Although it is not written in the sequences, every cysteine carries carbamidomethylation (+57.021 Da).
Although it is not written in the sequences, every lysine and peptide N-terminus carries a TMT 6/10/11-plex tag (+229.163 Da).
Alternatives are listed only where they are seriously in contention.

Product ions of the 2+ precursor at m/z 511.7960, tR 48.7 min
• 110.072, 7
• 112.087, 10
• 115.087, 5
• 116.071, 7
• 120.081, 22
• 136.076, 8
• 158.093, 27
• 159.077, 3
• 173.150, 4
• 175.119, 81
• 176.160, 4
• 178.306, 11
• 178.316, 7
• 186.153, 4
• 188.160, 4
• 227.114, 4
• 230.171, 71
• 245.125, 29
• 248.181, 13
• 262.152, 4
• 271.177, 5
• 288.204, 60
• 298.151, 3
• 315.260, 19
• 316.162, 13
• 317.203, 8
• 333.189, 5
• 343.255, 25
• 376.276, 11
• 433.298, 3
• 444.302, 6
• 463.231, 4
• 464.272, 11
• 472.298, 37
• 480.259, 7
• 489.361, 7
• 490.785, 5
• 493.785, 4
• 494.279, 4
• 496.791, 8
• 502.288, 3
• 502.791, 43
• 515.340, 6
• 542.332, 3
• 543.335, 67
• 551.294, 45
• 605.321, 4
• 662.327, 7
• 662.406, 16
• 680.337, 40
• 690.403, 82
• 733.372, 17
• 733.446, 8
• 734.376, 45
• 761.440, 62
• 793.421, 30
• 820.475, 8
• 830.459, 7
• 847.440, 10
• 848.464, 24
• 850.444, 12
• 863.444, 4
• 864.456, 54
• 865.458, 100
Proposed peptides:
#1 LEAFASR - 99%
Calculated mass: 1021.5759 Da | Precursor error: +1.5 ppm | Explained intensity: 59% | Backbone bonds with an ion: 6 of 6 | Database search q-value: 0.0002 | Neutral mass: 1021.577 Da | Residues whose order the peaks leave open: none
Assignments:
- 175.119: y1
- 262.152: y2
- 333.189: y3
- 480.259: y4
- 551.294: y5
- 680.337: y6
- 343.255: b1
- 472.298: b2
- 543.335: b3
- 690.403: b4
- 761.440: b5
- 158.093: y1-NH3
- 245.125: y2-NH3
- 316.162: y3-NH3
- 463.231: y4-NH3
- 662.327: y6-H2O
- 830.459: b6-H2O
- 315.260: a1
- 444.302: a2
- 515.340: a3
- 662.406: a4
- 733.446: a5
- 502.791: prec-H2O^2+
- 159.077: internal AS
- 112.087: immonium R-NH3
- 120.081: immonium F
- 230.171: tag ion

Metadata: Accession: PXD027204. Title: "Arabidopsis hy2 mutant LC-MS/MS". Source species: Arabidopsis thaliana. Sample conditions: strain: Col-4; material: seedlings; genotype: wild type; medium: half-strength Murashige and Skoog, 1% sucrose, agar; fraction: 5. Digestion enzyme: trypsin. Acquired on Orbitrap Fusion Lumos with HCD.